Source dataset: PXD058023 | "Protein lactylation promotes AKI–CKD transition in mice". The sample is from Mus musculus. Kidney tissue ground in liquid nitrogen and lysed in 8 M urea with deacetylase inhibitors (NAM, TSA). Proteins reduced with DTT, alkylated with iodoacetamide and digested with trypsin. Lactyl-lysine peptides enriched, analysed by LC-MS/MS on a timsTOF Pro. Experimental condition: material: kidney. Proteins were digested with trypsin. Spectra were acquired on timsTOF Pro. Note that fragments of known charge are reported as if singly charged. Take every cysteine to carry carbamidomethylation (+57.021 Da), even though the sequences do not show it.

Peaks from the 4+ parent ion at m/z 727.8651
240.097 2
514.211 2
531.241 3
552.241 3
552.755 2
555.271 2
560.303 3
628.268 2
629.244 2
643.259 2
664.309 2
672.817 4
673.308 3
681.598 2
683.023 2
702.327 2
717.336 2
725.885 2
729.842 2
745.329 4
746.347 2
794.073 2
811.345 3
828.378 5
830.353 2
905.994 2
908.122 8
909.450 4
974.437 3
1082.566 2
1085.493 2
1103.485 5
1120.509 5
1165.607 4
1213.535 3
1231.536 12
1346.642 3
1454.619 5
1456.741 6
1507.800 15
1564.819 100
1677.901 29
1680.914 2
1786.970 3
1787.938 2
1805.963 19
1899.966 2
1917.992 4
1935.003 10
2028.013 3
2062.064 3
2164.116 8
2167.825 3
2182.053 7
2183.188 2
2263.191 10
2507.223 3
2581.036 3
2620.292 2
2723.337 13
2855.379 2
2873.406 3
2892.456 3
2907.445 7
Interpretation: SVTNEDVTQEQLGGAK[+86.0368]THTTVSGVAHR (prob. 40%)
Precursor neutral mass: 2907.431 Da
Assignments:
m/z 1165.607: y11
m/z 725.885: y13 2+ +AK[+86.0368]
m/z 1507.800: y14 +G
m/z 1564.819: y15 +G
m/z 1677.901: y16 +L
m/z 1805.963: y17 +Q
m/z 1935.003: y18 +E
m/z 2164.116: y20 +TQ
m/z 1082.566: y20 2+
m/z 2263.191: y21 +V
m/z 2507.223: y23 +ED
m/z 908.122: y25 3+ +TN
m/z 531.241: b5
m/z 745.329: b7 +DV
m/z 974.437: b9 +TQ
m/z 1103.485: b10 +E
m/z 1231.536: b11 +Q
m/z 1787.938: y17-H2O
m/z 1917.992: y18-NH3
m/z 514.211: b5-NH3
m/z 629.244: b6-NH3
m/z 828.378: b8-H2O
m/z 1213.535: b11-H2O